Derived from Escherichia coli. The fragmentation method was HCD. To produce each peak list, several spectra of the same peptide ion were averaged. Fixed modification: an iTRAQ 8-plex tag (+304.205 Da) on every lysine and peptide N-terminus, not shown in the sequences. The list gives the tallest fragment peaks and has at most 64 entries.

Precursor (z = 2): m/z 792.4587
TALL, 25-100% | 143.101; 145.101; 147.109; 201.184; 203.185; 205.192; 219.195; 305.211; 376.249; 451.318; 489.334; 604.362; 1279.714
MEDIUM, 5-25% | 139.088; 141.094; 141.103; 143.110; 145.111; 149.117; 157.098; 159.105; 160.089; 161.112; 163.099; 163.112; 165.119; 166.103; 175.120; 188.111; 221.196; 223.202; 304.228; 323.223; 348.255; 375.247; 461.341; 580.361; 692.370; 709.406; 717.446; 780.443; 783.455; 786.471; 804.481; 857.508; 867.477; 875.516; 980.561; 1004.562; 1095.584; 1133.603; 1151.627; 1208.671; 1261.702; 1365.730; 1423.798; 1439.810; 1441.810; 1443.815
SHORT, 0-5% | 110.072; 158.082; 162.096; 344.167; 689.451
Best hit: ALDLSAEEK
How sure: secure, 99%
Modified residues: only the fixed ones | Chemical formula: C55[13C]14H118N16[15N]2O23 | Calculated mass: 1582.9028 Da | Share of listed intensity explained: 41% | Protein: Ribosome-binding ATPase YchF (ychF, P0ABU2) | Protein positions: 180-188 | Species: Escherichia coli | Order taken from the database: none
What each peak is: 451.318 is y1 +K, 580.361 is y2 +E, 709.406 is y3 +E, 780.443 is y4 +A, 867.477 is y5 +S, 980.561 is y6 +L, 1095.584 is y7 +D, 1208.671 is y8 +L, 376.249 is b1 +A, 489.334 is b2 +L, 604.362 is b3 +D, 717.446 is b4 +L, 804.481 is b5 +S, 875.516 is b6 +A, 1004.562 is b7 +E, 1133.603 is b8 +E, 786.471 is b5-H2O, 857.508 is b6-H2O, 348.255 is a1, 461.341 is a2, 689.451 is a4, 783.455 is precursor-H2O++, 305.211 is cleaved tag